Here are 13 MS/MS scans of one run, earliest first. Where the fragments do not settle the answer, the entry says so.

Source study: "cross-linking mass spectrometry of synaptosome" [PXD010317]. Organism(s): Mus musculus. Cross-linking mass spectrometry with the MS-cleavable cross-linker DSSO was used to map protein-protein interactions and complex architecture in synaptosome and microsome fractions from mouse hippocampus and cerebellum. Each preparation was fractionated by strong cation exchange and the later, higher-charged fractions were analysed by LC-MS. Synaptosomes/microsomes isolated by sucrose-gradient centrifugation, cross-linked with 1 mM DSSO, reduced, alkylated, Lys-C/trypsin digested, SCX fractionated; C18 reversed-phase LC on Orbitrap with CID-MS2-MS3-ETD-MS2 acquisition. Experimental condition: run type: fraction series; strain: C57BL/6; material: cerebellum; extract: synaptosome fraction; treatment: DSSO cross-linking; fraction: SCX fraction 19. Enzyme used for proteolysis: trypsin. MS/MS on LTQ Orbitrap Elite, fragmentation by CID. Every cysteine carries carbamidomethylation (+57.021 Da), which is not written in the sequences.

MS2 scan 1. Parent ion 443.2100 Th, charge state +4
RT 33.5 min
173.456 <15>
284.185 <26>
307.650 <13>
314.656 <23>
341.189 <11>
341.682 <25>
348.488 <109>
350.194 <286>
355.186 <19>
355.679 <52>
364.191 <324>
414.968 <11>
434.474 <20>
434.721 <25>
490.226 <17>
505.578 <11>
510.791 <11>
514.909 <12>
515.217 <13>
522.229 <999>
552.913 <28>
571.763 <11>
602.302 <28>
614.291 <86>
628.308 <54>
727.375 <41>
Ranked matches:
#1 IDRNEVPEEQEHM(+15.99)K 0.60
#2 anything else 0.40
Neutral mass: 1768.811 Da
Interpreted peaks: 314.66 b5++, 348.49 y8+++, 355.19 b6-H2O++, 355.68 b6-NH3++, 364.19 b6++, 490.23 y8-CH4SO++, 522.23 y8++, 552.91 y13+++, 571.76 y9++, 628.31 b5+, 727.38 b6+

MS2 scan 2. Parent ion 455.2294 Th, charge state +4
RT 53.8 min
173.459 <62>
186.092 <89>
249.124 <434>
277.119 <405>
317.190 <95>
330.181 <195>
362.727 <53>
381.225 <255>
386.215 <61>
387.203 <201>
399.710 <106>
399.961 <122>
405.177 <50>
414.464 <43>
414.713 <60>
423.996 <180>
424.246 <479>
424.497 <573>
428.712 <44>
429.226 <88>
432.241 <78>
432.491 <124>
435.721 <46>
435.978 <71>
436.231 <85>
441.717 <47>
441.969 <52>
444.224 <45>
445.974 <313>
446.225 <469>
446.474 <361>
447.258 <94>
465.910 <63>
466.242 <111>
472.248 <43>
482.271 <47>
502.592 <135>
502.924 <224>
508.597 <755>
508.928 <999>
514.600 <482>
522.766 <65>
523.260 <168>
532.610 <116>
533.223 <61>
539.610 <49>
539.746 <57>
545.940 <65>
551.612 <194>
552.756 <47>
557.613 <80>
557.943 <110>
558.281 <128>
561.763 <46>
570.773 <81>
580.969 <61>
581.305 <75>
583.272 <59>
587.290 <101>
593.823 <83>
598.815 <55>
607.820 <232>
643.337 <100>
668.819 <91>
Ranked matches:
#1 FEQQAGLRDAGYTPHK 0.99
Calculated monoisotopic mass: 1816.8856 Da; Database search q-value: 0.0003; Neutral mass: 1816.888 Da; Order not fixed by the main ion series: G6-L7, R8-D9, A10-G11, P14-H15
Interpreted peaks: 249.12 a2+, 277.12 b2+, 381.23 y3+, 387.20 y7++, 405.18 b3+, 429.23 y12+++, 482.27 y4+, 514.60 y14+++, 522.77 y9++, 523.26 b9++, 557.61 y15+++, 557.94 b15+++, 558.28 b15+++ iso1, 587.29 b11++, 598.82 y11-H2O++, 607.82 y11++, 643.34 y12++, 668.82 b12++

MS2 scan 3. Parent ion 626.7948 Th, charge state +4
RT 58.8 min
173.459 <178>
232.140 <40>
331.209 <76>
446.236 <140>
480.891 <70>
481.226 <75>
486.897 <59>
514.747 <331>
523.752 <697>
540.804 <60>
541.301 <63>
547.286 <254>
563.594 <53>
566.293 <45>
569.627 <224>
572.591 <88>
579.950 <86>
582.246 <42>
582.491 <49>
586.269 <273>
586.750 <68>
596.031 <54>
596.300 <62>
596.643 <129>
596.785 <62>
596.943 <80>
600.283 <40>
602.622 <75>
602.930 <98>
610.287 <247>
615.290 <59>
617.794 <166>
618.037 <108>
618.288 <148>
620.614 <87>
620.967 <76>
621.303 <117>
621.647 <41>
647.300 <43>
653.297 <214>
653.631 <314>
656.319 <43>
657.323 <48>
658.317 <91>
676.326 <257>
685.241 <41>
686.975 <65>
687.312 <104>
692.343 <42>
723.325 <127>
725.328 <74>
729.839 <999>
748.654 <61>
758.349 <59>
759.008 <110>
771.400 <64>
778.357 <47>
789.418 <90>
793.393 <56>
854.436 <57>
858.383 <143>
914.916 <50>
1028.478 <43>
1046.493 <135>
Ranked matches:
#1 KSPSRPVSDCQSEPCLETDVGR 0.90
Calculated monoisotopic mass: 2503.1431 Da; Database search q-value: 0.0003; Species: Mus musculus; Neutral mass: 2503.150 Da; Order not fixed by the main ion series: K1-E13, G21-R22
Interpreted peaks: 232.14 y2+, 331.21 y3+, 446.24 y4+, 486.90 b13+++, 514.75 y9-H2O++, 523.75 y9++, 547.29 y5+, 572.59 b15+++, 610.29 b16+++, 653.30 b17+++, 653.63 b17+++ iso1, 656.32 b12-H2O++, 658.32 y6-H2O+, 676.33 y6+, 686.98 b18+++, 687.31 y12-NH3++, 725.33 b19+++, 729.84 b13++, 758.35 b20+++, 771.40 y7-H2O+, 778.36 b14++, 789.42 y7+, 858.38 b15++, 914.92 b16++, 1028.48 y9-H2O+, 1046.49 y9+

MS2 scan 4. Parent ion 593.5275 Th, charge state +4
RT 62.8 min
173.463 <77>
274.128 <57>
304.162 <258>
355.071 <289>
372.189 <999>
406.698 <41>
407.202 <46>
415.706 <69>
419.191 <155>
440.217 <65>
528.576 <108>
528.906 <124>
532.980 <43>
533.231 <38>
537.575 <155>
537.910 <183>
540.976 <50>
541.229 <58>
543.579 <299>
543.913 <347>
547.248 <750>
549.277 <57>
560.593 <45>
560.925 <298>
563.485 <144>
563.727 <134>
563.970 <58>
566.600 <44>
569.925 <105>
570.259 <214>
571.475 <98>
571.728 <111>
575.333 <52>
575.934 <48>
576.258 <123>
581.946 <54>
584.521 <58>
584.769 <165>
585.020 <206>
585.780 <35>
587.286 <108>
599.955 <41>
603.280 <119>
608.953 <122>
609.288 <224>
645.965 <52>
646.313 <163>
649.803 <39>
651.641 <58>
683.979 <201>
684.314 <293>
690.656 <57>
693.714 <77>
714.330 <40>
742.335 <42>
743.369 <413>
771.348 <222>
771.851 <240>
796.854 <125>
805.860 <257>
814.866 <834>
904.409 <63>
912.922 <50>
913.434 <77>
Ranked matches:
#1 KPSTEGGEEHVFENSPVQDER 0.90
Calculated monoisotopic mass: 2370.0724 Da; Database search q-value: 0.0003; Species: Mus musculus; Neutral mass: 2370.081 Da; Order not fixed by the main ion series: K1-F12, E20-R21
Interpreted peaks: 274.13 y4++, 304.16 y2+, 372.19 y6++, 406.70 y7-H2O++, 415.71 y7++, 419.19 y3+, 440.22 int. PVQD, 543.58 b15+++, 543.91 b15+++ iso1, 547.25 y4+, 575.93 b16+++, 608.95 b17+++, 609.29 b17+++ iso1, 646.31 y5+, 649.80 b12++, 651.64 b18+++, 714.33 b13++, 743.37 y6+, 771.35 b14++, 771.85 b14++ iso1, 805.86 b15-H2O++, 814.87 b15++, 904.41 b17-NH3++, 912.92 b17++

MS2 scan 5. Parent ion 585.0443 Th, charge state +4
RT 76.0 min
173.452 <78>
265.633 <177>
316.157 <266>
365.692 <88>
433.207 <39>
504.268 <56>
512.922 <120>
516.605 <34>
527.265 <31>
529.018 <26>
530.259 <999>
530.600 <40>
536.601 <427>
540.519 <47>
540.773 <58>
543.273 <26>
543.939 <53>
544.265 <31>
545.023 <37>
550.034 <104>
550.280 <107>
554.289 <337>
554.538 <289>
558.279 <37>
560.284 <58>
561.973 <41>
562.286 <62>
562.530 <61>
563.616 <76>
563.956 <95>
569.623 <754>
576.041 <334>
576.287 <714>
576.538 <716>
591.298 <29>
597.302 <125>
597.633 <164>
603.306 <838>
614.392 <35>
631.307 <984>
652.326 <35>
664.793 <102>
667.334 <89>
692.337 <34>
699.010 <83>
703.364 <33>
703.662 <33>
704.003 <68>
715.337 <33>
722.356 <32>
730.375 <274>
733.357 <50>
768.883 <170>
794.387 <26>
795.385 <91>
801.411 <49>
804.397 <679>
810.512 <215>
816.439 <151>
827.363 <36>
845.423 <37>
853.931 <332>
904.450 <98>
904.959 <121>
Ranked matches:
#1 QYTSIHHGVVEVDAAVTPEER 0.90
Calculated monoisotopic mass: 2336.1397 Da; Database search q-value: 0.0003; Species: Mus musculus; Neutral mass: 2336.148 Da; Order not fixed by the main ion series: Q1-D13, E19-R21
Interpreted peaks: 265.63 y4++, 316.16 y5++, 365.69 y6++, 433.21 y3+, 512.92 b14+++, 530.26 y4+, 536.60 b15+++, 569.62 b16+++, 603.31 b17+++, 631.31 y5+, 667.33 b12-NH3++, 730.38 y6+, 733.36 b13++, 768.88 b14++, 795.39 b15-H2O++, 801.41 y7+, 804.40 b15++, 845.42 b16-NH3++, 853.93 b16++, 904.45 b17++, 904.96 b17++ iso1

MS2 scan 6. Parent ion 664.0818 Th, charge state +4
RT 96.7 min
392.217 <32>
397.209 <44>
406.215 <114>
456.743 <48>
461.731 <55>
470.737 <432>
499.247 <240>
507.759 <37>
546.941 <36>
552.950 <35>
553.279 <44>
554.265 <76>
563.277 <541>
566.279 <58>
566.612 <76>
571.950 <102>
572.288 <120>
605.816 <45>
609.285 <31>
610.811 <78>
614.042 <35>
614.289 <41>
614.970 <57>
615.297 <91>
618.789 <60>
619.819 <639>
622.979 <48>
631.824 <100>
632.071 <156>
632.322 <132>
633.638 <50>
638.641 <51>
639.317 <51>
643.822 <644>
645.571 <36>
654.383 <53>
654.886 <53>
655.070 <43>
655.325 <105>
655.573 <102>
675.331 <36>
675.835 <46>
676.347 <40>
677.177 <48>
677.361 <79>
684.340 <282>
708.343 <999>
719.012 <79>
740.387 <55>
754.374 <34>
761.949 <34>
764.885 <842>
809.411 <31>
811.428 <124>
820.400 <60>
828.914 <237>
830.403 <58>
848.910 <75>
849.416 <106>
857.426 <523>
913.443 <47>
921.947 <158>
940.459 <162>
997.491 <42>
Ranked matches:
#1 GWRVPGSAEGQLEPETAAEEVERR 0.90
Calculated monoisotopic mass: 2652.2892 Da; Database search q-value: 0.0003; Species: Mus musculus; Neutral mass: 2652.298 Da; Order not fixed by the main ion series: G1-V4, P5-S7, P14-R24
Interpreted peaks: 397.21 b8-H2O++, 406.22 b8++, 461.73 b9-H2O++, 470.74 b9++, 499.25 b10++, 552.95 y14+++, 553.28 y14+++ iso1, 563.28 b11++, 571.95 y15+++, 572.29 y15+++ iso1, 610.81 b12-H2O++, 614.97 y16+++, 619.82 b12++, 638.64 y17+++, 643.82 y11++, 675.33 b13-H2O++, 675.84 b13-H2O++ iso1, 684.34 b13++, 708.34 y12++, 719.01 y20+++, 740.39 b7+, 764.89 y13++, 811.43 b8+, 820.40 y14-NH3++, 828.91 y14++, 848.91 y15-NH3++, 849.42 y15-NH3++ iso1, 857.43 y15++, 921.95 y16++, 940.46 b9+, 997.49 b10+

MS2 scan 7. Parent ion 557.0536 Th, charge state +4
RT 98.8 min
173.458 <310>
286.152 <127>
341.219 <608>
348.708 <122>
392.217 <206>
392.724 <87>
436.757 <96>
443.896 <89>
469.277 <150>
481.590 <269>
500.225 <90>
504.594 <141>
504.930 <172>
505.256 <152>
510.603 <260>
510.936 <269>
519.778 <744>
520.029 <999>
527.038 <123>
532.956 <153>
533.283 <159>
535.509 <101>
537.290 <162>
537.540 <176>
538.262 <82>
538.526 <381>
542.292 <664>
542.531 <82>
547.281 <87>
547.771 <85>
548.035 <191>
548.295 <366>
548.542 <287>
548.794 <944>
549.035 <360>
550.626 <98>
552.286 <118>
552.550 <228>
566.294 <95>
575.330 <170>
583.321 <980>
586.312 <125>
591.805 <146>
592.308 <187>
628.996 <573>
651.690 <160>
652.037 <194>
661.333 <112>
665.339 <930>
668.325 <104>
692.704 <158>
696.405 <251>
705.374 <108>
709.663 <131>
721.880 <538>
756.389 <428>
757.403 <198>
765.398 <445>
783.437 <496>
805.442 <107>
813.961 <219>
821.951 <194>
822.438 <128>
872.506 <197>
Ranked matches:
#1 DRNNVLNRAEFLSLNQPPK 0.99
Calculated monoisotopic mass: 2224.1713 Da; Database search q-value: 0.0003; Species: Mus musculus; Neutral mass: 2224.185 Da; Order not fixed by the main ion series: D1-N4, N7-E10, P17-K19
Interpreted peaks: 341.22 y3+, 348.71 y6++, 392.22 y7++, 443.90 b11+++, 469.28 y4+, 481.59 b12+++, 500.23 b4+, 510.60 b13+++, 510.94 b13+++ iso1, 548.30 b14+++, 552.55 p-H2O++++, 566.29 y5-NH3+, 583.32 y5+, 586.31 b15+++, 591.81 b10++, 592.31 b10++ iso1, 629.00 b16+++, 665.34 b11++, 696.41 y6+, 721.88 b12++, 756.39 b13-H2O++, 757.40 y13++, 765.40 b13++, 783.44 y7+, 805.44 y14-NH3++, 813.96 y14++

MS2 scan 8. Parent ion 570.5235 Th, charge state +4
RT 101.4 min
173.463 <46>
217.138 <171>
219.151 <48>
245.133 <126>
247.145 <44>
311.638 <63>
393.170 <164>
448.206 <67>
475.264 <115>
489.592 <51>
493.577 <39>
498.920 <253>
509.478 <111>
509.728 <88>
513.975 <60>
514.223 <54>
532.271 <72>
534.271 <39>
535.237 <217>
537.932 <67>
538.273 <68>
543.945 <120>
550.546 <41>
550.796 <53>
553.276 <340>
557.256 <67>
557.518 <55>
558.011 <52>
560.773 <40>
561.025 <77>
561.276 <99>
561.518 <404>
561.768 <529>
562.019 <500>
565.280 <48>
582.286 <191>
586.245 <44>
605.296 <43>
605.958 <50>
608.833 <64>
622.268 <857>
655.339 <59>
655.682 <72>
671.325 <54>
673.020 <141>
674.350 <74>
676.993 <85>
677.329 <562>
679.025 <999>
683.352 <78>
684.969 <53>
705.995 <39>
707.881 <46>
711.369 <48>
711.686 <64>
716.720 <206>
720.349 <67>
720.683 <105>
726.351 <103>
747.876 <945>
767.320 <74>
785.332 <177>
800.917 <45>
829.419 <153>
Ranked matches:
#1 LLHEMLLHYSQEYSSDADK 0.90
Calculated monoisotopic mass: 2278.0576 Da; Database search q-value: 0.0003; Species: Mus musculus; Neutral mass: 2278.065 Da; Order not fixed by the main ion series: H3-E4, M5-Q11, D16-K19
Interpreted peaks: 247.15 b4++, 311.64 y6++, 393.17 y7++, 448.21 y4+, 475.26 b4-H2O+, 498.92 b12+++, 535.24 y5+, 553.28 b13+++, 582.29 b14+++, 622.27 y6+, 674.35 b11-H2O++, 683.35 b11++, 684.97 y17+++, 747.88 b12++, 767.32 y7-H2O+, 785.33 y7+

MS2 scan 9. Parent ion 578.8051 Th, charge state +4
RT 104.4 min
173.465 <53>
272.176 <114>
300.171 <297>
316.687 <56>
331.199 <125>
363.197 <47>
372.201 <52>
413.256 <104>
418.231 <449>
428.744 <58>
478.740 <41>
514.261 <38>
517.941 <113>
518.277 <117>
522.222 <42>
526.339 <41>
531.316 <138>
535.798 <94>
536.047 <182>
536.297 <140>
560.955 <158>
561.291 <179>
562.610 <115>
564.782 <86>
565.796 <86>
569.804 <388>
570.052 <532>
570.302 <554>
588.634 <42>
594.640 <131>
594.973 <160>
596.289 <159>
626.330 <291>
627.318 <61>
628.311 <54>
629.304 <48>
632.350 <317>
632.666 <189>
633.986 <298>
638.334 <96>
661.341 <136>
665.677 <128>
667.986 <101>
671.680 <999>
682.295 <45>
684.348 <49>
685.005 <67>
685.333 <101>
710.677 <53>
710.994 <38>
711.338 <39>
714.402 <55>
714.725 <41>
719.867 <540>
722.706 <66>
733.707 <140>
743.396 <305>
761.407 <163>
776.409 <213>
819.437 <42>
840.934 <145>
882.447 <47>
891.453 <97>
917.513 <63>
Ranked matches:
#1 KVAEQTFIKDDYLETLSSPK 0.90
Calculated monoisotopic mass: 2311.1947 Da; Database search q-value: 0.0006; Species: Mus musculus; Neutral mass: 2311.191 Da; Order not fixed by the main ion series: K1-I8, K9-D11, S18-P19
Interpreted peaks: 316.69 y6++, 331.20 y3+, 372.20 y7-H2O++, 418.23 y4+, 428.74 y8-H2O++, 517.94 b13+++, 518.28 b13+++ iso1, 522.22 int. KDDY, 531.32 y5+, 560.96 b14+++, 561.29 b14+++ iso1, 594.64 b15+++, 594.97 b15+++ iso1, 638.33 b11++, 661.34 b17+++, 719.87 b12++, 722.71 b19+++, 743.40 y7-H2O+, 761.41 y7+, 776.41 b13++, 840.93 b14++, 882.45 b15-H2O++, 891.45 b15++, 917.51 b8+

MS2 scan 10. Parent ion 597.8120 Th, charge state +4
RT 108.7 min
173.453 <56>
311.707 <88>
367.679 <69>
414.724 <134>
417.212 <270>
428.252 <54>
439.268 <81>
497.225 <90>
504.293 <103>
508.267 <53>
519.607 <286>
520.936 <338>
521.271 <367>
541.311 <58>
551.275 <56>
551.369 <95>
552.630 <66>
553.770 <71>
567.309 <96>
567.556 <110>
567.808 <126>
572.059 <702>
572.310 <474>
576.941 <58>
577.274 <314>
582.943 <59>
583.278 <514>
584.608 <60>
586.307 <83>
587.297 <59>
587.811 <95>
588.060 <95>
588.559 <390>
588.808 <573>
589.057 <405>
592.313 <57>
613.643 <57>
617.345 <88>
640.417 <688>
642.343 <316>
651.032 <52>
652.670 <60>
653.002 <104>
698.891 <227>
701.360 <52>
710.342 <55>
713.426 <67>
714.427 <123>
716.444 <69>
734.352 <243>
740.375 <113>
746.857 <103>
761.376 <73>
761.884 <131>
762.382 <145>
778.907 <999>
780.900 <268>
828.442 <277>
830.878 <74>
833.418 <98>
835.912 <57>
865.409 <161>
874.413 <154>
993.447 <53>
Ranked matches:
#1 RLGAGMLEPPFKPDPQAIYCK 0.60
#2 anything else 0.40
Neutral mass: 2387.219 Da
Interpreted peaks: 414.72 b8++, 520.94 y13+++, 521.27 y13+++ iso1, 780.90 y13++, 828.44 b8+

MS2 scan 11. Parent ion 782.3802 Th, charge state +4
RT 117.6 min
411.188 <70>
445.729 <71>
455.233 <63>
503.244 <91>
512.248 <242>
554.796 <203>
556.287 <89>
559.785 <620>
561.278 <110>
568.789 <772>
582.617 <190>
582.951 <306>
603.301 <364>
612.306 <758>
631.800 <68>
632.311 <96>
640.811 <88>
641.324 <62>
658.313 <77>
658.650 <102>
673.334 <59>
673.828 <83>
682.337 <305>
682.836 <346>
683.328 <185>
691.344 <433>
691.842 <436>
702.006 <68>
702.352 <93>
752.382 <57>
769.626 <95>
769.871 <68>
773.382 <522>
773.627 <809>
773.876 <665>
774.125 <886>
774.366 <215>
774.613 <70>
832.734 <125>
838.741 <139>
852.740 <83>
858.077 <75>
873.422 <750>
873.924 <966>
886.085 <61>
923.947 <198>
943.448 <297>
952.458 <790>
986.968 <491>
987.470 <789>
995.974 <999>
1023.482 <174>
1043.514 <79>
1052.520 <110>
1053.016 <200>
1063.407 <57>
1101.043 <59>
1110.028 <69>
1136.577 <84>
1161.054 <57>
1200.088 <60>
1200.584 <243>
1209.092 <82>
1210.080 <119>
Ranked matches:
#1 RSPNTGPPTDISGTPEGYYMFIETSRPR 0.90
Calculated monoisotopic mass: 3125.4876 Da; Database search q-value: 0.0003; Species: Mus musculus; Neutral mass: 3125.492 Da; Order not fixed by the main ion series: R1-N4, P8-T9, P15-Y19, M20-R28
Interpreted peaks: 411.19 int. PPTD, 445.73 b9-H2O++, 455.23 b4+, 503.24 b10-H2O++, 512.25 b10++, 556.29 b5+, 559.79 b11-H2O++, 568.79 b11++, 582.62 y14+++, 582.95 y14+++ iso1, 603.30 b12-H2O++, 612.31 b12++, 631.80 b13-H2O++, 632.31 b13-NH3++, 640.81 b13++, 641.32 y10-H2O++, 682.34 b14-H2O++, 682.84 b14-NH3++, 691.34 b14++, 691.84 b14++ iso1, 702.01 y18+++, 838.74 y22+++, 873.42 y14++, 873.92 y14++ iso1, 923.95 y15++, 943.45 y16-H2O++, 952.46 y16++, 986.97 b19-H2O++, 987.47 y17-NH3++, 995.97 b19++, 1023.48 b10+, 1043.51 y18-H2O++, 1052.52 y18++, 1053.02 y18++ iso1, 1110.03 y19++, 1136.58 b11+, 1200.09 y21-H2O++, 1200.58 y21-NH3++, 1209.09 y21++

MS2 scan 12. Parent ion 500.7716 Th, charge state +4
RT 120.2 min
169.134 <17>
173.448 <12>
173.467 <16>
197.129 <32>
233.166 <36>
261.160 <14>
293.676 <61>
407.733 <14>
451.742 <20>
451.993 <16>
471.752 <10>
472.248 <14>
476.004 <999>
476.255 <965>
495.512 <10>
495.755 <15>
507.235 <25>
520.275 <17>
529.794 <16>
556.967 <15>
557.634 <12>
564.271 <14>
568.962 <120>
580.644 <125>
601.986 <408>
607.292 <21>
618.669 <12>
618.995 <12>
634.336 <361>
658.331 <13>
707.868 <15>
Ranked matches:
#1 VPVFRPMDLMVEASPRR 0.90
Calculated monoisotopic mass: 1999.0496 Da; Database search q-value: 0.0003; Species: Mus musculus; Neutral mass: 1999.057 Da; Order not fixed by the main ion series: F4-D8, L9-M10, V11-E12, A13-R17
Interpreted peaks: 169.13 a2+, 197.13 b2+, 293.68 y5++, 407.73 y7++, 451.74 y15++++, 451.99 y15++++ iso1, 471.75 b8++, 476.00 y16++++, 476.26 y16++++ iso1, 529.79 y9++, 568.96 y14+++, 601.99 y15+++, 634.34 y16+++, 707.87 b12++

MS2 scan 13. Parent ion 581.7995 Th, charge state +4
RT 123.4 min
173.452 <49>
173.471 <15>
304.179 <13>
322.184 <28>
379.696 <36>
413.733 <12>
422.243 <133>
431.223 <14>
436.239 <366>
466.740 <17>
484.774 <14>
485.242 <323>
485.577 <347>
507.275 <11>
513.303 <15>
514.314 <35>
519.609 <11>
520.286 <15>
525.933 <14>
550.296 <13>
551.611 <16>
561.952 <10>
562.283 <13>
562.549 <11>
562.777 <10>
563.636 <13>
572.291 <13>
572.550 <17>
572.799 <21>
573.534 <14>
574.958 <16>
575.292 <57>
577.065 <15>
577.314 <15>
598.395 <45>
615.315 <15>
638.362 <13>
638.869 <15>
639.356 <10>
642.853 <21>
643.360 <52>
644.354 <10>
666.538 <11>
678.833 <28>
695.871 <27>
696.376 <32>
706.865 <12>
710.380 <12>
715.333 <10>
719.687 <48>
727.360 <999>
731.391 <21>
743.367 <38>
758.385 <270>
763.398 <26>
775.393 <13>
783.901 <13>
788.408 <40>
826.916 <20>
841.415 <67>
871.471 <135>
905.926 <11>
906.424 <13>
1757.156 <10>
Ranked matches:
#1 RFPLEDIPADETSAAQWLHK 0.90
Calculated monoisotopic mass: 2323.1597 Da; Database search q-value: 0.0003; Species: Mus musculus; Neutral mass: 2323.169 Da; Order not fixed by the main ion series: R1-F2, P3-L4, D10-K20
Interpreted peaks: 304.18 b2+, 322.18 b5++, 379.70 b6++, 436.24 b7++, 485.24 y13+++, 485.58 y13+++ iso1, 514.31 b4+, 520.29 b9++, 643.36 b5+, 678.83 y12++, 727.36 y13++, 758.39 b6+, 775.39 y14-NH3++, 783.90 y14++, 841.42 y15++, 871.47 b7+